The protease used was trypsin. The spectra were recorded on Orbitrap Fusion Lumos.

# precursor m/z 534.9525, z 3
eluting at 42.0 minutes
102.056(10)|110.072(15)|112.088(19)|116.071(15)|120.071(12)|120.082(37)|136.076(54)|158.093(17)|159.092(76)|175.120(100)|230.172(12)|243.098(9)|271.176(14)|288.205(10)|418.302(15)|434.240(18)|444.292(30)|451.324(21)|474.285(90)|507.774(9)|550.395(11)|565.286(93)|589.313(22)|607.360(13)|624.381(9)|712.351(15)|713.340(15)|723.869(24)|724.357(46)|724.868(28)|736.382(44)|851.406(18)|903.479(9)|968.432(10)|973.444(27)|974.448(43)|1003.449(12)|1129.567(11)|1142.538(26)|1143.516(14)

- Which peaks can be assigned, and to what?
  y1 +R (175.120), y2 +L (288.205), y3 +W (474.285), y4 +D (589.313), y5 +F (736.382), y6 +D (851.406), y8 +YQ (1142.538), b2 +[TMTpro]-RY (624.381), b4^2+ +QD (434.240), b5^2+ +F (507.774), b6 +D (1129.567), b6^2+ (565.286), y1-NH3 (158.093), y2-NH3 (271.176), b2-NH3 (607.360), Imm-R-NH3 (112.088), Imm-F (120.082), Imm-Y (136.076), Imm-W (159.092)

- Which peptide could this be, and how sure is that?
  [TMTpro]-RYQDFDWLR [almost certain, 99%]

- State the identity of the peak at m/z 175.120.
  Identity of m/z 175.120: y1 - the last residue (R), charge 1+.

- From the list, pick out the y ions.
  y1, y2, y3, y4, y5, y6 and y8.

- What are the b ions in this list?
  b2, b4, b5 and b6.

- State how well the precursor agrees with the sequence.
  The computed m/z is 534.9498; the error is therefore +5.1 ppm.